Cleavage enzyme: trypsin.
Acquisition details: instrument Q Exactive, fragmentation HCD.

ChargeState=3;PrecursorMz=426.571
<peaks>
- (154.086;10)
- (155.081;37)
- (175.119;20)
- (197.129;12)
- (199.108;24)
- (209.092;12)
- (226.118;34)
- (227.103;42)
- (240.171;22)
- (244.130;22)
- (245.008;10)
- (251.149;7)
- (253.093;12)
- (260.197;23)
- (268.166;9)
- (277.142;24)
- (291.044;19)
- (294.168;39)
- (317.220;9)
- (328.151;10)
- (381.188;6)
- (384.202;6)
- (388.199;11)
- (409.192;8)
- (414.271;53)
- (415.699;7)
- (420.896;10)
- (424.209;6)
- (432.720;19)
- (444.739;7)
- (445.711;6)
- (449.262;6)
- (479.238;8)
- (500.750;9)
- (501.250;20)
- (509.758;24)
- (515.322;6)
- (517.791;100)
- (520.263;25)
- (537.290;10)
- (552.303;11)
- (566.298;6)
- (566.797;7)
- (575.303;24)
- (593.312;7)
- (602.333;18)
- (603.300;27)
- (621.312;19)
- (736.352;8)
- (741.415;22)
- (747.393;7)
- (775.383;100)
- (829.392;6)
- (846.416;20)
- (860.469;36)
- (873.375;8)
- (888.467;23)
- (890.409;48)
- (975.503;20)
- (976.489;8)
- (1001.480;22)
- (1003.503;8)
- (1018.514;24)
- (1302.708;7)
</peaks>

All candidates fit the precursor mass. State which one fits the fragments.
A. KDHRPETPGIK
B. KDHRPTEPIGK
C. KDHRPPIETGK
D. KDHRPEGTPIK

A, that is, KDHRPETPGIK. Counting the matched b and y ions gives 15 for A, 11 for B, 8 for C and 12 for D.

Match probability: 0.99
Matched peaks:
  155.081 int. PG
  199.108 int. TP
  226.118 b2-H2O
  227.103 b2-NH3
  244.130 b2
  253.093 int. DH
  260.197 y2
  268.166 int. PGI
  294.168 int. HR
  317.220 y3
  328.151 int. PET
  381.188 b3
  409.192 int. DHR
  414.271 y4
  420.896 precursor-NH3+++
  424.209 b7-NH3++
  432.720 b7++
  449.262 y8++
  500.750 b9-H2O++
  509.758 b9++
  515.322 y5
  517.791 y9++
  520.263 b4-NH3
  537.290 b4
  566.298 b10++
  566.797 y10-NH3++
  575.303 y10++
  741.415 y7
  846.416 b7-H2O
  1001.480 b9-NH3
  1018.514 b9